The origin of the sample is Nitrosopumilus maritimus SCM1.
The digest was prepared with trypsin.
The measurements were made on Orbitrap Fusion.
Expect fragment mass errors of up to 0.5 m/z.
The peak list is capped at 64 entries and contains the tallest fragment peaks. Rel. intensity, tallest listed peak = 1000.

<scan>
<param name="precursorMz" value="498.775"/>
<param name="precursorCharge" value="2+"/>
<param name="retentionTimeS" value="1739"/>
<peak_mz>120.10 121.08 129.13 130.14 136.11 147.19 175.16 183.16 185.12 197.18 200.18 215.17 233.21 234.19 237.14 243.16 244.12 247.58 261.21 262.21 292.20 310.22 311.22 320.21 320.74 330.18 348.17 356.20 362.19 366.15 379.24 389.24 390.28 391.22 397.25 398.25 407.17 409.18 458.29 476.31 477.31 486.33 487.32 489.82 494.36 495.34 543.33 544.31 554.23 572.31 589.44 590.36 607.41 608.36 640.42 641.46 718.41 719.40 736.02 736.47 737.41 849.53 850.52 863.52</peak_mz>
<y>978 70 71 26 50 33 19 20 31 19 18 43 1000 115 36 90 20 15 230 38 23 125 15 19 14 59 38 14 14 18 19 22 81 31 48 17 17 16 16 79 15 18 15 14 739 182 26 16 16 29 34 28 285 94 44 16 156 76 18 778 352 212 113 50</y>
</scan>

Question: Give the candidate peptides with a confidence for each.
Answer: FLELPSYK (prob. 99%)

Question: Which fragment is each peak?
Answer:
| m/z | ion |
|---|---|
| 129.13 | y1-H2O |
| 136.11 | Y immonium |
| 147.19 | y1 |
| 233.21 | a2 |
| 243.16 | b2-H2O |
| 261.21 | b2 |
| 292.20 | y2-H2O |
| 310.22 | y2 |
| 390.28 | b3 |
| 391.22 | b3 iso1 |
| 397.25 | y3 |
| 398.25 | y3 iso1 |
| 476.31 | y4-H2O |
| 494.36 | y4 |
| 495.34 | y4 iso1 |
| 589.44 | y5-H2O |
| 607.41 | y5 |
| 608.36 | y5 iso1 |
| 718.41 | y6-H2O |
| 736.47 | y6 |
| 737.41 | y6 iso1 |
| 849.53 | y7 |
| 850.52 | b7 |